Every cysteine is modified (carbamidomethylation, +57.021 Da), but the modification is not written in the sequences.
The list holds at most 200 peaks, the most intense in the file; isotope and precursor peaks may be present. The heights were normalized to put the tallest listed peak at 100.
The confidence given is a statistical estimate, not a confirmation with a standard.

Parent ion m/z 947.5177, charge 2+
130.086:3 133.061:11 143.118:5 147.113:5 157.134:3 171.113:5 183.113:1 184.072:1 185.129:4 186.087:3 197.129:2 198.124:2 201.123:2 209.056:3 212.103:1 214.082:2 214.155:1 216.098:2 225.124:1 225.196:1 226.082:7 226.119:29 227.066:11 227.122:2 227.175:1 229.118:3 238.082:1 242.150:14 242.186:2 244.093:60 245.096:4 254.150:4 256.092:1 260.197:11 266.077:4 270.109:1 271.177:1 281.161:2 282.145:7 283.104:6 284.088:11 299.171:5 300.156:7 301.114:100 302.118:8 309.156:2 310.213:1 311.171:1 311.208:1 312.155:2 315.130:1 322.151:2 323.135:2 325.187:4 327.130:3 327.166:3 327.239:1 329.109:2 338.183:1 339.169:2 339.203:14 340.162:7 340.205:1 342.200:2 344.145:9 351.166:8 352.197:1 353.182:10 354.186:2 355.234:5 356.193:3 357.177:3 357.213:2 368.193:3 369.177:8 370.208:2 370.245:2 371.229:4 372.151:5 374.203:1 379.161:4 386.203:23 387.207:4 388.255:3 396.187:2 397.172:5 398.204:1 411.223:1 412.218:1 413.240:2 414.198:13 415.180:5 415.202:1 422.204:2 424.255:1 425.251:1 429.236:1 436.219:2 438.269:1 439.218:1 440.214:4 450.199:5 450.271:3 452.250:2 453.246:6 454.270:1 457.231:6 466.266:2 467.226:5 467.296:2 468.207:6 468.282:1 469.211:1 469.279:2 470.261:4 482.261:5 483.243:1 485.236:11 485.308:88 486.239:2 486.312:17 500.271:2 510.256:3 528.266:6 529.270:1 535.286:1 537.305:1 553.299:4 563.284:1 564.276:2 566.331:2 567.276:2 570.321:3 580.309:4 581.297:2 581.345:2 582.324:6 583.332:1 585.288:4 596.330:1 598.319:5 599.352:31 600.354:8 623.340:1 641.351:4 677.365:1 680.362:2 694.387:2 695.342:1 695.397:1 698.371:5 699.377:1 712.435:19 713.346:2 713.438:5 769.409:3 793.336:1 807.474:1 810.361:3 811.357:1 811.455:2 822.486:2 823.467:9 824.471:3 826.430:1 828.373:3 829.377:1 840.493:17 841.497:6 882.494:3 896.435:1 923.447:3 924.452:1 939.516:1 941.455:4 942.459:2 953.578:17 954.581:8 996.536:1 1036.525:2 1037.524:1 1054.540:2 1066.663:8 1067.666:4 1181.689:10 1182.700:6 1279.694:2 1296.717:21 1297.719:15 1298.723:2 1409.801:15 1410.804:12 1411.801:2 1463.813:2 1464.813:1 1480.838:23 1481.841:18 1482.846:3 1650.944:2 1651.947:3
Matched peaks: y1 +K 147.113, y2 +I 260.197, y3 +Q 388.255, y4 +P 485.308, y5 +N 599.352, y6 +L 712.435, y7 +Q 840.493, y8 +L 953.578, y9 +L 1066.663, y10 +D 1181.689, y11 +D 1296.717, y12 +L 1409.801, y13 +A 1480.838, y15 +GI 1650.944, b2 +DQ 244.093, b3 +G 301.114, b4 +I 414.198, b5 +A 485.236, b6 +L 598.319, b7 +D 713.346, b8 +D 828.373, b9 +L 941.455, b10 +L 1054.540, y1-17 130.086, y2-18 242.186, y3-18 370.245, y3-17 371.229, y4-18 467.296, y4-17 468.282, y5-17 582.324, y7-17 823.467, y11-17 1279.694, y13-17 1463.813, b2-18 226.082, b2-17 227.066, b3-18 283.104, b3-17 284.088, b4-18 396.187, b4-17 397.172, b5-18 467.226, b5-17 468.207, b6-18 580.309, b6-17 581.297, b7-18 695.342, b8-18 810.361, b9-18 923.447, b10-18 1036.525, a2 216.098, a4 386.203, a6 570.321, internal GI-28 143.118, internal IA-28 157.134, internal GI 171.113, internal IA 185.129, internal QG 186.087, internal PQ-28 198.124, internal LD-28 201.123, internal NP 212.103, internal LQ-28 214.155, internal PQ 226.119, internal LL 227.175, internal LD 229.118, internal LQ 242.150, internal QGI 299.171, internal ALD 300.156, internal LNP 325.187, internal PQI 339.203, internal NPQ 340.162, internal DLL 342.200, internal LDD 344.145, internal LLQ 355.234, internal QLN 356.193, internal QGIA 370.208, internal IALD 413.240, internal ALDD 415.180, internal QLNP 453.246, internal LDDL 457.231, internal LQLN 469.279, internal DLLQ 470.261, internal PQ iso1 227.122, b2 iso1 245.096, b3 iso1 302.118, internal PQI iso1 340.205, a4 iso1 387.207, b4 iso1 415.202, b5-17 iso1 469.211, b5 iso1 486.239, y4 iso1 486.312, y5-17 iso1 583.332, y5 iso1 600.354, y6 iso1 713.438, b8-18 iso1 811.357, y7-17 iso1 824.471, b8 iso1 829.377, y7 iso1 841.497, b9-18 iso1 924.452, b9 iso1 942.459, y8 iso1 954.581, b10-18 iso1 1037.524, y9 iso1 1067.666, y10 iso1 1182.700, y11 iso1 1297.719, y11 iso2 1298.723, y12 iso1 1410.804, y12 iso2 1411.801, y13-17 iso1 1464.813, y13 iso1 1481.841, y13 iso2 1482.846, y15 iso1 1651.947
Match: DQGIALDDLLQLNPQIK
Assignment confidence: 0.99
Could also be: n/a
PTMs: none
Elemental formula: C83H140N22O28
Theoretical neutral mass: 1893.0207 Da
Precursor error: +0.1 ppm
Explained intensity: 80%
Backbone bonds with an ion: 15 of 16
Protein match: Cell wall lytic enzyme (VSAL_I1622, B6EMC4)
Protein positions: 106-122
Species: Aliivibrio salmonicida

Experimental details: The sample analysed here came from Aliivibrio salmonicida LFI1238. Conditions of this sample: strain: LFI1238; medium: minimal medium with 1% beta-chitin as sole carbon source; time: mid-exponential phase. The protease used was trypsin. For these measurements the instrument was Q Exactive and fragmentation was done by HCD.